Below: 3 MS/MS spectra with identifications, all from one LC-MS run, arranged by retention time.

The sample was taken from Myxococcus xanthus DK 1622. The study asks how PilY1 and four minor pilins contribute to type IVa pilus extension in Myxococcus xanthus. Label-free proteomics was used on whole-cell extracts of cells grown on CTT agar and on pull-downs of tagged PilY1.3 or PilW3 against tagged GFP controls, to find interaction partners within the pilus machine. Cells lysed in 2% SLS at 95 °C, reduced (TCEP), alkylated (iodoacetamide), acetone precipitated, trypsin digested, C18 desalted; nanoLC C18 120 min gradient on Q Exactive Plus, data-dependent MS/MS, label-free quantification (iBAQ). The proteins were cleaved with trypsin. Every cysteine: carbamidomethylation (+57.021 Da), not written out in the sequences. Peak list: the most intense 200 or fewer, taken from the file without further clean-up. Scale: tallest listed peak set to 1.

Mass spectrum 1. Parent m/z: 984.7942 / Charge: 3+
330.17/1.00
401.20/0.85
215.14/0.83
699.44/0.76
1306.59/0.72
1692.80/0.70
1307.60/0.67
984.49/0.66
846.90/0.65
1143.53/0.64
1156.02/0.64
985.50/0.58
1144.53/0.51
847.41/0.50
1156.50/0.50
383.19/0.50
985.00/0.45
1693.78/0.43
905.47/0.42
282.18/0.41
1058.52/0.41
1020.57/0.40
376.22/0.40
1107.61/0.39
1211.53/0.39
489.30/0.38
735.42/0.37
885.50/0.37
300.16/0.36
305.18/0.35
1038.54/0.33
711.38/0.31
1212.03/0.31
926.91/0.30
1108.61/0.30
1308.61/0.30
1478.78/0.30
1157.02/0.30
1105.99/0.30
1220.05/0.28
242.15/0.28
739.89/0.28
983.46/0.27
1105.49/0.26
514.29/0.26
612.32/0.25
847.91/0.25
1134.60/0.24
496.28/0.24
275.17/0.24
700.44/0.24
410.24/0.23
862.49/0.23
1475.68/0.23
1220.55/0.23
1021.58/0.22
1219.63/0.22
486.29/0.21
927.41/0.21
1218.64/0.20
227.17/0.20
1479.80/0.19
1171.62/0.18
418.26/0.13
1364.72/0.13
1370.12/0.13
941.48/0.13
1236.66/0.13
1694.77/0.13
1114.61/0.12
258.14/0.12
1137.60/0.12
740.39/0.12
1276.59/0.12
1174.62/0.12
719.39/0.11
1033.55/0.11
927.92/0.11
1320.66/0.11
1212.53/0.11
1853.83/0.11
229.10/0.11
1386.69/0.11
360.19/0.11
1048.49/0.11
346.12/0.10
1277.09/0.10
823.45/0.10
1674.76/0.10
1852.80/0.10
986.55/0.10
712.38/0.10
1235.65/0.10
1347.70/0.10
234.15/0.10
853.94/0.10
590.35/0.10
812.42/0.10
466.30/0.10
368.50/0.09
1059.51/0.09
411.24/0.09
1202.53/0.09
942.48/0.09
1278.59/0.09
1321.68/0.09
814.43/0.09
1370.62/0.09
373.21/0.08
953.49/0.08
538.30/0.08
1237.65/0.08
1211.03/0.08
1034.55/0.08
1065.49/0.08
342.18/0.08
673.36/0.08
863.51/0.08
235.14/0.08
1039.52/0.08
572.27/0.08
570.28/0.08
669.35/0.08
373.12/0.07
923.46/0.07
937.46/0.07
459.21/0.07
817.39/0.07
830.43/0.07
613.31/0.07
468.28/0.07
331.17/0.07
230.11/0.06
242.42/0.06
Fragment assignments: 275.17 (y2 +QK); 376.22 (y3 +T); 489.30 (y4 +L); 590.35 (y5 +T); 719.39 (y6 +E); 360.19 (y6++); 905.47 (y8 +GE); 1033.55 (y9 +K); 1134.60 (y10 +T); 1320.66 (y11 +W); 1692.80 (y14 +PCN[+0.9840]); 846.90 (y14++); 1852.80 (y15 +C); 926.91 (y15++); 1105.49 (y18++ +DEL); 1156.02 (y19++ +T); 1220.05 (y20++ +Q); 1276.59 (y21++ +L); 215.14 (b2 +TL); 330.17 (b3 +D); 401.20 (b4 +A); 514.29 (b5 +L); 258.14 (y2-NH3); 830.43 (y7-H2O); 1674.76 (y14-H2O); 1211.03 (y20-H2O++); 1211.53 (y20-NH3++); 383.19 (b4-H2O); 496.28 (b5-H2O); 373.21 (a4); 486.29 (a5); 230.11 (internal QT); 242.15 (internal LQ); 300.16 (internal LDA); 346.12 (internal TDE); 373.12 (internal PCN[+0.9840]); 459.21 (internal TDEL); 331.17 (b3 iso1); 927.41 (y15++ iso1); 927.92 (y15++ iso2); 1034.55 (y9 iso1); 1105.99 (y18++ iso1); 1212.03 (y20-NH3++ iso1); 1212.53 (y20-NH3++ iso2); 1220.55 (y20++ iso1); 1277.09 (y21++ iso1)
Putative peptide: TLDALQTDELCPCN[+0.9840]WTKGEETLTQK
Reliability: highly likely

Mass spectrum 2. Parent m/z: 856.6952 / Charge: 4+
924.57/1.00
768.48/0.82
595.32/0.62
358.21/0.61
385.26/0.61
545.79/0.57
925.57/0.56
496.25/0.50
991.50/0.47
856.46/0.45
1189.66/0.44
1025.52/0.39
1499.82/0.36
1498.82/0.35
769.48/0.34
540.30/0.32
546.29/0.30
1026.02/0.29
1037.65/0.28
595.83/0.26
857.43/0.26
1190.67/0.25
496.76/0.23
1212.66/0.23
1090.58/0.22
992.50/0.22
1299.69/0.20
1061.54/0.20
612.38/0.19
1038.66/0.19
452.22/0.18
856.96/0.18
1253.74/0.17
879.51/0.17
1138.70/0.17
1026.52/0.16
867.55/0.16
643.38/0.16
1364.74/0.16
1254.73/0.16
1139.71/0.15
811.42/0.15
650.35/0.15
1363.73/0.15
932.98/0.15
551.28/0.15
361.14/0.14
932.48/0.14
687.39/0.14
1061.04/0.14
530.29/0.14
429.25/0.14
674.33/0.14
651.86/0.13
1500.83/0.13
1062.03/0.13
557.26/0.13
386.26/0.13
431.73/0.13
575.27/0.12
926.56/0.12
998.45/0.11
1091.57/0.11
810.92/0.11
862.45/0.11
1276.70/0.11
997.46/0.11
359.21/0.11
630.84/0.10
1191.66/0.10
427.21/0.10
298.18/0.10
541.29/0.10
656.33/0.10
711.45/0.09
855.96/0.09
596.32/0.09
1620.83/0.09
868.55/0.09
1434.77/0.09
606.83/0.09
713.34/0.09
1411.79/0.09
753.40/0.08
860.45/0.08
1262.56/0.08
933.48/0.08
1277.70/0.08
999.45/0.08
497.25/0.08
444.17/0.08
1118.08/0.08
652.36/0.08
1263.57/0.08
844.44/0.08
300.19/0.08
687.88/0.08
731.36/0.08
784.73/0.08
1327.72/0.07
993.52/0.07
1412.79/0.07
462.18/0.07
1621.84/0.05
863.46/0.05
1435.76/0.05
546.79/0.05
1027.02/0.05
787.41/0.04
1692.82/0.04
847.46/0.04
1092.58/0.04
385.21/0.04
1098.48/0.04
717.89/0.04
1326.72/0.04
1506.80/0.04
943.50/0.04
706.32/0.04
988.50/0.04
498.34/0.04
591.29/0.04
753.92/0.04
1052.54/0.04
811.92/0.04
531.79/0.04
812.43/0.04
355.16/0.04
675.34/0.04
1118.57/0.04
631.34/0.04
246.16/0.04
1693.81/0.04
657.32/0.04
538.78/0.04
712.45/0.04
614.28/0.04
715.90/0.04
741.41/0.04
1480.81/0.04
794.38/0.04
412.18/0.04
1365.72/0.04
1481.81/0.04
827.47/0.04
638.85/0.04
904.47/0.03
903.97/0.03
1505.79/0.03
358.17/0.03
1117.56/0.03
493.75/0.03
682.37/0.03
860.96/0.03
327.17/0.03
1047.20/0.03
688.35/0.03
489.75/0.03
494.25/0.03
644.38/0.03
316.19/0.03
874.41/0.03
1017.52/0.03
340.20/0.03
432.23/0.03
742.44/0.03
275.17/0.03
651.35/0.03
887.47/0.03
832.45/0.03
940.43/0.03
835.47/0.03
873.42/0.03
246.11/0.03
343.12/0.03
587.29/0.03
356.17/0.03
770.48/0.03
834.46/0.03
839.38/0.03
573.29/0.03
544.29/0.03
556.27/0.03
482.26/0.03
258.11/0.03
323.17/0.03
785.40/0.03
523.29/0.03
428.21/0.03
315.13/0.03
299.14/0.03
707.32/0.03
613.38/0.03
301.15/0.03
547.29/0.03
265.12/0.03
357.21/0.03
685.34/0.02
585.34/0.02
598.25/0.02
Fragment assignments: 358.21 (y4); 429.25 (y5 +A); 530.29 (y6 +T); 643.38 (y7 +L); 742.44 (y8 +V); 879.51 (y9 +H); 1189.66 (y12 +PNV); 1276.70 (y13 +S); 638.85 (y13++); 1363.73 (y14 +S); 682.37 (y14++); 1434.77 (y15 +A); 717.89 (y15++); 1505.79 (y16 +A); 753.40 (y16++); 1620.83 (y17 +D); 810.92 (y17++); 860.45 (y18++ +V); 903.97 (y19++ +S); 932.48 (y20++ +G); 1025.52 (y22++ +GE); 1061.04 (y23++ +A); 811.42 (y26+++ +VVL); 356.17 (b3 +FAH); 427.21 (b4 +A); 540.30 (b5 +L); 862.45 (b9); 431.73 (b9++); 991.50 (b10 +E); 496.25 (b10++); 1090.58 (b11 +V); 545.79 (b11++); 595.32 (b12++ +V); 651.86 (b13++ +L); 687.39 (b14++ +A); 715.90 (b15++ +G); 1117.56 (b24++); 340.20 (y4-H2O); 988.50 (y21-NH3++); 844.44 (b9-H2O); 834.46 (a9); 246.11 (internal ASS); 258.11 (internal GAE); 299.14 (internal SPN); 315.13 (internal AGEG); 323.17 (internal PPGA); 327.17 (internal TAPG); 355.16 (internal PGAE); 452.22 (internal PPGAE); 551.28 (internal PPGAEV); 359.21 (y4 iso1); 428.21 (b4 iso1); 432.23 (b9++ iso1); 496.76 (b10++ iso1); 497.25 (b10++ iso2); 541.29 (b5 iso1); 546.29 (b11++ iso1); 546.79 (b11++ iso2); 547.29 (b11++ iso3); 595.83 (b12++ iso1); 596.32 (b12++ iso2); 644.38 (y7 iso1); 652.36 (b13++ iso1); 835.47 (a9 iso1); 860.96 (y18++ iso1); 863.46 (b9 iso1); 904.47 (y19++ iso1); 932.98 (y20++ iso1); 933.48 (y20++ iso2); 992.50 (b10 iso1); 1026.02 (y22++ iso1); 1026.52 (y22++ iso2); 1027.02 (y22++ iso3); 1061.54 (y23++ iso1); 1062.03 (y23++ iso2); 1091.57 (b11 iso1); 1092.58 (b11 iso2); 1190.67 (y12 iso1); 1277.70 (y13 iso1); 1364.74 (y14 iso1); 1506.80 (y16 iso1); 1621.84 (y17 iso1)
Putative peptide: FAHALPPGAEVVLAGEGSVDAASSPNVHVLTAPGGK isolated at M+1
Reliability: almost certain

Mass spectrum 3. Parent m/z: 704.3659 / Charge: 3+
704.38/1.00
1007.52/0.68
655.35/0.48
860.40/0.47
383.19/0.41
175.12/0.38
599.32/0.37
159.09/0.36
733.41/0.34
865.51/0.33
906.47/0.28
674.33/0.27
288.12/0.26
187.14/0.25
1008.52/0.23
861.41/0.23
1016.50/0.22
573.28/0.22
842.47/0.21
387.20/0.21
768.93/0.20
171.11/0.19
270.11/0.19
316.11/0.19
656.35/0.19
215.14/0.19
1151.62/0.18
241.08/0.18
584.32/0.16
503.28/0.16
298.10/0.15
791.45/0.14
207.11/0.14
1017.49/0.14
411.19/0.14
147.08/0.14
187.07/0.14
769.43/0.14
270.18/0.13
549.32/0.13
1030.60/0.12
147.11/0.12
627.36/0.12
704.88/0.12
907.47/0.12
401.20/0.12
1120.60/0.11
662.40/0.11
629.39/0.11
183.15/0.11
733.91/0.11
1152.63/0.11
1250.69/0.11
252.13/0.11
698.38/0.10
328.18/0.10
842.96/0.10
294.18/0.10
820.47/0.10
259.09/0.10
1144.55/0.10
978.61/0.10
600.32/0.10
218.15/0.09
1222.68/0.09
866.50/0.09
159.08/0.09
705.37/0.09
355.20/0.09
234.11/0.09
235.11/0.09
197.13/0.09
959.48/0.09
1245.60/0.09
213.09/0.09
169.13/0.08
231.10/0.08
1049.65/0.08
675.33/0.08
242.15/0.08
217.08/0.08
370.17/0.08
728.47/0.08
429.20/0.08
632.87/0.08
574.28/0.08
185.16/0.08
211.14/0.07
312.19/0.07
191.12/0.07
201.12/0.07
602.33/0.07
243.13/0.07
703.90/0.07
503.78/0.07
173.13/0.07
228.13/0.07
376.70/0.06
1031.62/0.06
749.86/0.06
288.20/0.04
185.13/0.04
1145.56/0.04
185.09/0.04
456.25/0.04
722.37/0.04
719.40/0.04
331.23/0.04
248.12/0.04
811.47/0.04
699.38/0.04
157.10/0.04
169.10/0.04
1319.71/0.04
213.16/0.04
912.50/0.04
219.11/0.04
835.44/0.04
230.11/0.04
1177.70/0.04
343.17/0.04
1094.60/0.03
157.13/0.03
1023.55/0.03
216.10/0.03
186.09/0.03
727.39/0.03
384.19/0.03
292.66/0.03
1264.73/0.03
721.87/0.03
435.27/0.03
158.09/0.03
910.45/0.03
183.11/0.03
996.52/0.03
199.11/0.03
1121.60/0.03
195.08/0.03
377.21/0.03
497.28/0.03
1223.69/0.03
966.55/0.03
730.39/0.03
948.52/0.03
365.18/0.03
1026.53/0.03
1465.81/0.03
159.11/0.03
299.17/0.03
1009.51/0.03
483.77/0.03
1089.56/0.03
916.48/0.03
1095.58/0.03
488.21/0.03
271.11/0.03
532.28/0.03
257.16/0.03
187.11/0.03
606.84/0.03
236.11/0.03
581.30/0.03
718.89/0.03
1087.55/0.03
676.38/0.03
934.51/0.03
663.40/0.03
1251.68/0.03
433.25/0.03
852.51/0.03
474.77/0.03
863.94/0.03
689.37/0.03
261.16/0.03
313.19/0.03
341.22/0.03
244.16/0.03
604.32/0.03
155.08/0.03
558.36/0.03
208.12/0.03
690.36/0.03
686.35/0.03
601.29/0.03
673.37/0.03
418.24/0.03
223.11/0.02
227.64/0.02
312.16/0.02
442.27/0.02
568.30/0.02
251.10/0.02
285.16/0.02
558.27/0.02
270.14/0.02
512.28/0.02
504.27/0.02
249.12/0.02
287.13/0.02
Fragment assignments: 175.12 (y1 +R); 387.20 (y3 +PD); 573.28 (y4 +W); 674.33 (y5 +T); 860.40 (y6 +W); 959.48 (y7 +V); 1016.50 (y8 +G); 1087.55 (y9 +A); 1144.55 (y10 +G); 1245.60 (y11 +T); 343.17 (b3 +RAD); 456.25 (b4 +I); 584.32 (b5 +Q); 292.66 (b5++); 655.35 (b6 +A); 328.18 (b6++); 376.70 (b7++ +P); 433.25 (b8++ +L); 483.77 (b9++ +T); 1023.55 (b10 +G); 512.28 (b10++); 1094.60 (b11 +A); 1151.62 (b12 +G); 1250.69 (b13 +V); 718.89 (b14++ +W); 158.09 (y1-NH3); 370.17 (y3-NH3); 948.52 (b9-H2O); 474.77 (b9-H2O++); 503.28 (b10-H2O++); 627.36 (a6); 186.09 (internal GAG); 228.13 (internal AGV); 230.11 (internal TGA); 285.16 (internal GAGV); 287.13 (internal TGAG); 294.18 (internal PLT-H2O); 312.19 (internal PLT); 313.19 (internal IQA); 159.09 (imm W); 377.21 (b7++ iso1); 503.78 (b10-H2O++ iso1); 574.28 (y4 iso1); 656.35 (b6 iso1); 675.33 (y5 iso1); 719.40 (b14++ iso1); 861.41 (y6 iso1); 1017.49 (y8 iso1); 1145.56 (y10 iso1); 1152.63 (b12 iso1)
Putative peptide: RADIQAPLTGAGVWTWPDR isolated at M+1
Reliability: almost certain